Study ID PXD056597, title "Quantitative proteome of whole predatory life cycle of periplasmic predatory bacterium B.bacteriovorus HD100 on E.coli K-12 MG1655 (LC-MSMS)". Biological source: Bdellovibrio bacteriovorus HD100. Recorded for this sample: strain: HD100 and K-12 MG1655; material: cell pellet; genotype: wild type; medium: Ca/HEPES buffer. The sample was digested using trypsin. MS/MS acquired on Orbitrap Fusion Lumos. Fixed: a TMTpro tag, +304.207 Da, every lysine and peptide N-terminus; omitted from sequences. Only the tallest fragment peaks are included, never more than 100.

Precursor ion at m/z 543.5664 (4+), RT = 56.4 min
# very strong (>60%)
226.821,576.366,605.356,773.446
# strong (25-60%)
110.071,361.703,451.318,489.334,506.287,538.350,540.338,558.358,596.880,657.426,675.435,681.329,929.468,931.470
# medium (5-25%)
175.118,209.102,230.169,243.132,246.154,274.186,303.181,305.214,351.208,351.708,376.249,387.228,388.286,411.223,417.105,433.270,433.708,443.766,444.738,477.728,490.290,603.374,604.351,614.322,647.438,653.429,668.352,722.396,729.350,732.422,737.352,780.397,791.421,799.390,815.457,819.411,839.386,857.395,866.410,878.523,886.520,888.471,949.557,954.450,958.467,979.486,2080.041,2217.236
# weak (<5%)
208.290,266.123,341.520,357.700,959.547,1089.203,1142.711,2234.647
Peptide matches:
* QVDKILHDNPEVR	0.99
Chemical formula: C83[13C]14H161N23[15N]4O28
Monoisotopic mass: 2170.2355 Da
Mass error: +0.4 ppm
Intensity explained: 17%
Protein: Efflux transporter (nolG, Q6MIU0)
Residues whose order the peaks leave open: V2-K4, N9-E11
Marked peaks: 175.118 y1 | 274.186 y2 | 614.322 y5 | 729.350 y6 | 866.410 y7 | 433.708 y7(2+) | 979.486 y8 | 433.270 b1 | 540.338 b4(2+) | 596.880 b5(2+) | 110.071 H immonium | 305.214 tag ion